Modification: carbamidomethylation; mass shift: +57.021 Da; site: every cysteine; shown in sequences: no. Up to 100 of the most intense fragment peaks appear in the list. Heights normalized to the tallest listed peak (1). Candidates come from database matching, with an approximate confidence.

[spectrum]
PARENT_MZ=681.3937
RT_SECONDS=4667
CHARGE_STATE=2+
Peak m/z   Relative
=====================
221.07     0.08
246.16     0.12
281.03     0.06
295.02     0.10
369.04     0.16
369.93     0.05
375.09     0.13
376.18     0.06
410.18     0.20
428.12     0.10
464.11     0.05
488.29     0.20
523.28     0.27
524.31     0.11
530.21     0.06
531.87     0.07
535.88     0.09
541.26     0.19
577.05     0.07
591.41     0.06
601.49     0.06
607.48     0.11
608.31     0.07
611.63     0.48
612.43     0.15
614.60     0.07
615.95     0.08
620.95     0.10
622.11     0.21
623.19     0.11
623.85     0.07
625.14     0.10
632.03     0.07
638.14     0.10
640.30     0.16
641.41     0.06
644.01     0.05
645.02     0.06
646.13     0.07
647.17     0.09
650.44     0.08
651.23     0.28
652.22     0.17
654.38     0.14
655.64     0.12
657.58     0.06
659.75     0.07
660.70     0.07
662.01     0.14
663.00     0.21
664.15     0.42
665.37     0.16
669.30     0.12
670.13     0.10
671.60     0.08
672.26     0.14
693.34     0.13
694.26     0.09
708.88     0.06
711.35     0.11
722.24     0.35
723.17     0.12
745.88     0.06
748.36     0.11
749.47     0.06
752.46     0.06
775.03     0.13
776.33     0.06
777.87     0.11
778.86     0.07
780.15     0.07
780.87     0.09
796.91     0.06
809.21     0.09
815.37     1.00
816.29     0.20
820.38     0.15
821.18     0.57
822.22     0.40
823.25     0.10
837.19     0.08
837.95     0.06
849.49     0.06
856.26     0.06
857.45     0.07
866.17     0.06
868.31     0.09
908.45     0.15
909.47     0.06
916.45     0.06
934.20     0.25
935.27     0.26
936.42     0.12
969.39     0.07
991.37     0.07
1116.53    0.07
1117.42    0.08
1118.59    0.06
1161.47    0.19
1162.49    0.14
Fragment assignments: 246.16 is y2 | 375.09 is y3 | 410.18 is b5-H2O | 428.12 is b5 | 488.29 is y4 | 523.28 is b6-H2O | 524.31 is b6-H2O iso1 | 541.26 is b6 | 640.30 is b7 | 641.41 is b7 iso1 | 651.23 is y5 | 672.26 is prec-H2O++ | 693.34 is b8-H2O | 711.35 is b8 | 722.24 is y6 | 723.17 is y6 iso1 | 821.18 is y7 | 856.26 is b9-H2O | 916.45 is y8-H2O | 969.39 is b10-H2O | 1116.53 is b11 | 1161.47 is y11 | 1162.49 is y11 iso1
Best match: TVGGLIVAYLEAR (confidence 99%)
Mods: none | Molecular formula: C62H104N16O18 | Precursor mass error: +1.0 ppm | Intensity explained: 29% | Bonds covered: 8 of 12 | Precursor neutral mass: 1360.773 Da

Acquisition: Enzyme: trypsin. Tandem mass spectra were obtained by CID. Fragment masses are of low resolution, good to about 0.5 m/z.